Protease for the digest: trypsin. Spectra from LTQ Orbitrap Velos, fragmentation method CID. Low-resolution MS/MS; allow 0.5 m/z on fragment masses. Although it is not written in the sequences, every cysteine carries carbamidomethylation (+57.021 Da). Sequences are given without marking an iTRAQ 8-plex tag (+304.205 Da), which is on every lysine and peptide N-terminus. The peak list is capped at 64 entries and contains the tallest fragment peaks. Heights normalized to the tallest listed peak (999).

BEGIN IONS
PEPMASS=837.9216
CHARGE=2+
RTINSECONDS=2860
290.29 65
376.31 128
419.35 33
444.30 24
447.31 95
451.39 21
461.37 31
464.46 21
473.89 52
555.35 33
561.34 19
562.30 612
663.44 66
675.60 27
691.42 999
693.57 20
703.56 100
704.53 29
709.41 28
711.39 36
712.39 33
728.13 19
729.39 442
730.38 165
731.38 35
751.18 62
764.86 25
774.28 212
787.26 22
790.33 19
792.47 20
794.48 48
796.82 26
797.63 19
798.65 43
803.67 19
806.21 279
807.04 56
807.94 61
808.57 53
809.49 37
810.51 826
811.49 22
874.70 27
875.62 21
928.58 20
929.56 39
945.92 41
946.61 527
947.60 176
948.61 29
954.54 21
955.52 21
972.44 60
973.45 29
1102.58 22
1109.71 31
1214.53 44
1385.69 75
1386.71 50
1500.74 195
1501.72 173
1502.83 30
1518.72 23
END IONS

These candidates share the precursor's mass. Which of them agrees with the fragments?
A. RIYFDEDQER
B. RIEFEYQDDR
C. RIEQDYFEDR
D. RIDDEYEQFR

C fits best.

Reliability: firm
Peaks accounted for:
ion	m/z
y2	290.29
y3	419.35
b1	461.37
a3	675.60
b3	703.56
b3 M+1	704.53
y5-H2O	711.39
y5	729.39
y5 M+1	730.38
b5-H2O	928.58
b5-NH3	929.56
b5	946.61
b5 M+1	947.60
y7-H2O	954.54
y7	972.44
y7 M+1	973.45
b6	1109.71
y9	1214.53
b8	1385.69
b8 M+1	1386.71
b9	1500.74
b9 M+1	1501.72